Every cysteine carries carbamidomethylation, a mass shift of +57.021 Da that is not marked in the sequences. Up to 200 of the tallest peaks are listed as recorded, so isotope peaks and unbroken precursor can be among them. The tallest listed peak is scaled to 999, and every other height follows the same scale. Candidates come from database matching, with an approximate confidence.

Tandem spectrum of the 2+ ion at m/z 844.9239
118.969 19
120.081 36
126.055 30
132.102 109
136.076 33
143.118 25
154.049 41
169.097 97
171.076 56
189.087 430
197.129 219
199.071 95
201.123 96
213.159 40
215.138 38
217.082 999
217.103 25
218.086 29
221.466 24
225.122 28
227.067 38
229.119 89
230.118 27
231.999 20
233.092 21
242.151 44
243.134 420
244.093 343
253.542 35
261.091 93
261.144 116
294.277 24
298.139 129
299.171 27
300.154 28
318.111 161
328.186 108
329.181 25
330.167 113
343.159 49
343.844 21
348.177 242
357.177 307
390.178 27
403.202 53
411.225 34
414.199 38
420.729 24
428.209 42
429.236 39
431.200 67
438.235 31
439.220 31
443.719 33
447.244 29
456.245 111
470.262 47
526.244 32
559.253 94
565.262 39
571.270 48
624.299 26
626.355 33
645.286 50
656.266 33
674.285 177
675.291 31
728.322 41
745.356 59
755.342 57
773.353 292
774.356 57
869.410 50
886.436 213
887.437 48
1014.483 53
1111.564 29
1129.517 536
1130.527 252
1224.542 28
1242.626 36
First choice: MEGLQDVIQDIVSEI 0.99
Chemical formula: C72H121N17O27S
Error: -0.4 ppm
Matched intensity: 53%
Bonds covered: 13 of 14
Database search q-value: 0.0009
Measured neutral mass: 1687.833 Da
Cleavage: one end was not made by the enzyme
Stretches of unproven order: M1-E2
Fragment annotation:
1129.517  b10
243.134  y2-H2O
357.177  internal LQD
773.353  b7
1130.527  b10 isotope
348.177  y3
886.436  b8
674.285  b6
318.111  b3
261.144  y2
330.167  y3-H2O
456.245  internal LQDV
132.102  y1
328.186  internal DVI
559.253  b5
261.091  b2
431.200  b4
745.356  a7
755.342  b7-H2O
774.356  b7 isotope
403.202  a4
1014.483  b9
869.410  b8-NH3
343.159  internal QDV
887.437  b8 isotope
470.262  internal IQDI
429.236  y4-H2O
414.199  internal GLQD
1242.626  b11
656.266  b6-H2O
675.291  b6 isotope
447.244  y4
300.154  internal EGL
299.171  internal GLQ
233.092  a2

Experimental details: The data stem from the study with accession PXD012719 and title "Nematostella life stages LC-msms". Organism(s): Nematostella vectensis. Proteins were digested with trypsin. The instrument was Q Exactive, and the fragmentation method was HCD.